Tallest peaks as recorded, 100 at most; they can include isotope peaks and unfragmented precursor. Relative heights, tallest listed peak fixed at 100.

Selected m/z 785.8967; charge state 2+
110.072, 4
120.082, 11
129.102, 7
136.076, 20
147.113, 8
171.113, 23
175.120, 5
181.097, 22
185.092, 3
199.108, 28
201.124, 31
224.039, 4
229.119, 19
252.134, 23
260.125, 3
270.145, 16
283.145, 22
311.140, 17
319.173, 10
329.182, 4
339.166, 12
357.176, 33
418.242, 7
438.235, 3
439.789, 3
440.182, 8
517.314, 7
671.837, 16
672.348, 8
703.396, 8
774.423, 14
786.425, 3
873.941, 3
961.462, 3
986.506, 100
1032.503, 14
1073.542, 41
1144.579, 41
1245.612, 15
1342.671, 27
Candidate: VEPTASPDAWVVSGR (prob. 0.99)
Mods: none | Chemical formula: C69H107N19O23 | Calculated mass: 1569.7787 Da | Mass error: +0.1 ppm | Explained intensity: 76% | Bond coverage: 11 of 14 | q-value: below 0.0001 | Protein's organism: Bacillus subtilis | Observed mass: 1569.779 Da | Stretches of unproven order: V1-E2, P7-D8, S13-G14
Annotated peaks: 171.113 internal-PT-CO, 175.120 y(1)+, 181.097 internal-PT-H2O, 185.092 internal-SP, 199.108 internal-PT, 201.124 a(2)+, 229.119 b(2)+, 252.134 internal-PTA-H2O, 260.125 internal-TAS, 270.145 internal-PTA, 319.173 y(3)+, 357.176 internal-PTAS, 418.242 y(4)+, 517.314 y(5)+, 671.837 y(13)++, 703.396 y(6)+, 774.423 y(7)+, 986.506 y(9)+, 1073.542 y(10)+, 1144.579 y(11)+, 1245.612 y(12)+, 1342.671 y(13)+

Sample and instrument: The biological material was derived from Bacillus subtilis subsp. subtilis str. 168. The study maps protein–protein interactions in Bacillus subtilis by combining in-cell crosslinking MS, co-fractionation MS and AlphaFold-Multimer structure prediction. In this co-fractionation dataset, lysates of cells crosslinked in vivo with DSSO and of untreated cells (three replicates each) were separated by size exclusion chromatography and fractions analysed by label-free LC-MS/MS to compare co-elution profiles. The sample: strain: 168. Protein digestion was performed with trypsin. The instrument was Q Exactive.